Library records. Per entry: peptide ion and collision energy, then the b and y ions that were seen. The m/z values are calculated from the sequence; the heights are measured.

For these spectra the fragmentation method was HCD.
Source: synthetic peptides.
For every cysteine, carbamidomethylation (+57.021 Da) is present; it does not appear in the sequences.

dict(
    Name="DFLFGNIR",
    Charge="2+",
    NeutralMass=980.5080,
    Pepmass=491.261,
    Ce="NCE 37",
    data={175.119: (15, "y(1)"), 263.103: (43, "b(2)"), 288.203: (4, "y(2)"), 376.187: (2, "b(3)"), 402.246: (3, "y(3)"), 459.267: (53, "y(4)"), 606.336: (100, "y(5)"), 719.420: (59, "y(6)")}
)

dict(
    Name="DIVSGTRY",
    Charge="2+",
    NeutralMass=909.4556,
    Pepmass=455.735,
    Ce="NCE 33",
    data={182.081: (1, "y(1)"), 229.118: (37, "b(2)"), 328.187: (3, "b(3)"), 439.230: (2, "y(3)"), 496.251: (23, "y(4)"), 583.283: (100, "y(5)"), 682.352: (98, "y(6)")}
)

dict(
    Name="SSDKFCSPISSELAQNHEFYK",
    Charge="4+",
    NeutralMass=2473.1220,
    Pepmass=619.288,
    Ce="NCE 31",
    data={147.113: (30, "y(1)"), 175.071: (20, "b(2)"), 290.098: (2, "b(3)"), 310.176: (18, "y(2)"), 363.150: (7, "b(6)^2"), 406.666: (7, "b(7)^2"), 418.193: (6, "b(4)"), 455.192: (11, "b(8)^2"), 457.245: (11, "y(3)"), 483.227: (2, "y(7)^2"), 518.746: (16, "y(8)^2"), 554.942: (17, "y(14)^3"), 565.262: (6, "b(5)"), 575.288: (26, "y(9)^2"), 586.287: (11, "y(4)"), 639.809: (14, "y(10)^2"), 683.325: (28, "y(11)^2"), 723.346: (13, "y(5)"), 725.292: (11, "b(6)"), 726.841: (100, "y(12)^2"), 767.360: (3, "y(19)^3"), 783.383: (19, "y(13)^2"), 796.371: (8, "y(20)^3"), 812.324: (54, "b(7)"), 831.910: (20, "y(14)^2"), 837.389: (18, "y(6)"), 875.426: (6, "y(15)^2"), 965.448: (16, "y(7)"), 1022.461: (4, "b(9)"), 1036.485: (30, "y(8)"), 1149.569: (13, "y(9)"), 1278.611: (2, "y(10)"), 1365.643: (3, "y(11)"), 1452.675: (6, "y(12)")}
)

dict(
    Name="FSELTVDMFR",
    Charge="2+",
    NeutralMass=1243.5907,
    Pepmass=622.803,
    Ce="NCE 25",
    data={175.119: (8, "y(1)"), 235.108: (29, "b(2)"), 322.187: (7, "y(2)"), 364.150: (33, "b(3)"), 453.228: (12, "y(3)"), 477.234: (14, "b(4)"), 549.268: (3, "y(9)^2"), 568.255: (35, "y(4)"), 578.282: (7, "b(5)"), 667.323: (45, "y(5)"), 768.371: (100, "y(6)"), 881.455: (53, "y(7)"), 1010.498: (45, "y(8)"), 1097.530: (26, "y(9)")}
)

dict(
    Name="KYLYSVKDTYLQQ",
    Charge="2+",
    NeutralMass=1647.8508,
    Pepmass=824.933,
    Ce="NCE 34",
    data={147.076: (100, "y(1)"), 275.135: (71, "y(2)"), 292.166: (47, "b(2)"), 388.219: (26, "y(3)"), 405.250: (66, "b(3)"), 549.795: (13, "b(9)^2"), 551.282: (11, "y(4)"), 568.313: (58, "b(4)"), 631.327: (8, "b(10)^2"), 655.345: (26, "b(5)"), 687.869: (8, "b(11)^2"), 754.413: (55, "b(6)"), 882.508: (16, "b(7)"), 895.452: (21, "y(7)"), 994.520: (11, "y(8)"), 997.535: (16, "b(8)"), 1081.552: (21, "y(9)"), 1098.583: (24, "b(9)"), 1244.616: (21, "y(10)"), 1261.646: (26, "b(10)"), 1357.700: (13, "y(11)"), 1374.730: (21, "b(11)")}
)

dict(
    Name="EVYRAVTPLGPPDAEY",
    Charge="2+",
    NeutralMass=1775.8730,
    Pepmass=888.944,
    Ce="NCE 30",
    data={182.081: (13, "y(1)"), 229.118: (4, "b(2)"), 548.283: (9, "b(4)"), 592.327: (6, "b(11)^2"), 594.241: (15, "y(5)"), 619.320: (7, "b(5)"), 691.293: (90, "y(6)"), 718.388: (47, "b(6)"), 733.886: (5, "b(14)^2"), 748.315: (32, "y(7)"), 798.407: (7, "b(15)^2"), 819.436: (92, "b(7)"), 861.399: (6, "y(8)"), 958.452: (52, "y(9)"), 1029.573: (68, "b(9)"), 1059.499: (18, "y(10)"), 1086.594: (100, "b(10)"), 1183.647: (6, "b(11)"), 1395.727: (11, "b(13)"), 1466.764: (7, "b(14)")}
)